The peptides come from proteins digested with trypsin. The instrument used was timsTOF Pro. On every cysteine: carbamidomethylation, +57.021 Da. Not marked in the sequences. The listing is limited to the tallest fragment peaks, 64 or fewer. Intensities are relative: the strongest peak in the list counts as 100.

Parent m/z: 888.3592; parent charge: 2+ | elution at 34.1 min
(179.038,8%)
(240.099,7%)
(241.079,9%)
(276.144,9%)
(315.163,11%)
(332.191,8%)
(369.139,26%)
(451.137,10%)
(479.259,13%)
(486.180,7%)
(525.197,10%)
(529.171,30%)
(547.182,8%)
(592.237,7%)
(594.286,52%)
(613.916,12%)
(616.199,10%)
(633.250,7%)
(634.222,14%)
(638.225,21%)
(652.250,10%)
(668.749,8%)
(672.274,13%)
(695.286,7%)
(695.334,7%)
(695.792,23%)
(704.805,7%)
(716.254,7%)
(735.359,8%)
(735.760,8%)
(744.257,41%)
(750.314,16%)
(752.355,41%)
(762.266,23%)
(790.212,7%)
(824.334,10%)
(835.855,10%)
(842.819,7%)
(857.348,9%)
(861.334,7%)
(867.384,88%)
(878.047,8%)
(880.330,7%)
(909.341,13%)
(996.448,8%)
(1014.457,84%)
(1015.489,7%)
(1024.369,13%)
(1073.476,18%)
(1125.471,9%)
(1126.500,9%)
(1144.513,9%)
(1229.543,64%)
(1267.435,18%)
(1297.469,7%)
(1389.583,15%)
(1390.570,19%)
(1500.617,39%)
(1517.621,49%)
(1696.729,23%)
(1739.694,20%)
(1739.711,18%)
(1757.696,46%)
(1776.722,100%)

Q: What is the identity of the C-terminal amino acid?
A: Lysine (K)

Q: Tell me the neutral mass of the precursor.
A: Subtract 1.00728 from the m/z and multiply the result by 2: 1774.704 Da.

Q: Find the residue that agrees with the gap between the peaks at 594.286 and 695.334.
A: The gap equals 101.048 and corresponds to threonine (T), which has a residue mass of 101.048.

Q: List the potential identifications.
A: EEQCSQFDGTDFQGK (confidence 99%)

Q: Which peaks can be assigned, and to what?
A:
241.079: b2-H2O+
315.163: y3-NH3+
332.191: y3+
369.139: b3-H2O+
479.259: y4+
529.171: b4-H2O+
547.182: b4+
594.286: y5+
616.199: b5-H2O+
634.222: b5+
695.286: y12++
695.334: y6+
744.257: b6-H2O+
750.314: y13-H2O++
752.355: y7+
762.266: b6+
867.384: y8+
909.341: b7+
996.448: y9-H2O+
1014.457: y9+
1024.369: b8+
1125.471: y10-NH3+
1229.543: y11+
1297.469: b11+
1389.583: y12+
1500.617: y13-NH3+
1517.621: y13+

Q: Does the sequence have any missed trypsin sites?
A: No, none.

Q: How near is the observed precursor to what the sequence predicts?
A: We calculate m/z 888.3625, so the error is -3.7 ppm.

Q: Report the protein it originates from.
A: Papilin (paplna, A0A9Q9XBJ6, Cyprinus carpio), residues 83 to 97; it is shared, with other genes numbering 10.

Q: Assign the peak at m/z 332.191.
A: What appears at m/z 332.191 is y3+, namely the last 3 residues (QGK), charge 1+.